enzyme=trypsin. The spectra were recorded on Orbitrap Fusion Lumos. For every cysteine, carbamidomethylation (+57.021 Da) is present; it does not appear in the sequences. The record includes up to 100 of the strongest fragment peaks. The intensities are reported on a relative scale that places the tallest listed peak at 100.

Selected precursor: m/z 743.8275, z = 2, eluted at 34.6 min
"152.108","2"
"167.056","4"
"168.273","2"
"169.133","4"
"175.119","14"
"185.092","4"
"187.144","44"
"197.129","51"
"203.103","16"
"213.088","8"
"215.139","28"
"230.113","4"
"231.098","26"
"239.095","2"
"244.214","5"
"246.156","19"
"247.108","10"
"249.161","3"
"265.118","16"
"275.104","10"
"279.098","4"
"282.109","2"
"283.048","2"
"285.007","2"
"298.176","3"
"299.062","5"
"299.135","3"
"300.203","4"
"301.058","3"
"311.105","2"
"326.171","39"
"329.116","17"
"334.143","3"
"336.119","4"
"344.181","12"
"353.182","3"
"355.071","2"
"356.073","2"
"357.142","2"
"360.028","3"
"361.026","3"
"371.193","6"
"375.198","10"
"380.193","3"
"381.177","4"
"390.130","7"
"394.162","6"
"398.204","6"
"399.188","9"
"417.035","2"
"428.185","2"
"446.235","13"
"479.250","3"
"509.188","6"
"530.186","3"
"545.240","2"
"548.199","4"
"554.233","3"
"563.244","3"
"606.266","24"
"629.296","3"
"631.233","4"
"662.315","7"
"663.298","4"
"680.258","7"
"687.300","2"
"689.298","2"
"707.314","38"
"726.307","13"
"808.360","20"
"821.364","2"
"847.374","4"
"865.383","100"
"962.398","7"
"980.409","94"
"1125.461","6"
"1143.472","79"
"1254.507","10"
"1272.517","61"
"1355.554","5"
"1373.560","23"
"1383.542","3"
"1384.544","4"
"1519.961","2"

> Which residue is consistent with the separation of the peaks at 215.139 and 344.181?
The interval measures 129.042 and matches glutamate (E), residue mass 129.043.

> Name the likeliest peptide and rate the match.
#1 ITEYDGTTCAEAR, 99%

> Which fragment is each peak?
175.119 is y1, 185.092 is int. TT-H2O, 187.144 is a2, 197.129 is b2-H2O, 203.103 is int. TT, 213.088 is int. TE-H2O, 215.139 is b2, 231.098 is int. TE, 246.156 is y2, 279.098 is int. YD, 326.171 is b3-H2O, 336.119 is int. YDG, 344.181 is b3, 375.198 is y3, 394.162 is int. TEY, 446.235 is y4, 509.188 is int. TEYD, 606.266 is y5, 689.298 is y6-H2O, 707.314 is y6, 808.360 is y7, 847.374 is y8-H2O, 865.383 is y8, 962.398 is y9-H2O, 980.409 is y9, 1125.461 is y10-H2O, 1143.472 is y10, 1254.507 is y11-H2O, 1272.517 is y11, 1355.554 is y12-H2O, 1373.560 is y12

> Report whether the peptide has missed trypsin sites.
Missed cleavages: none.

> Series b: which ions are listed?
b2 and b3.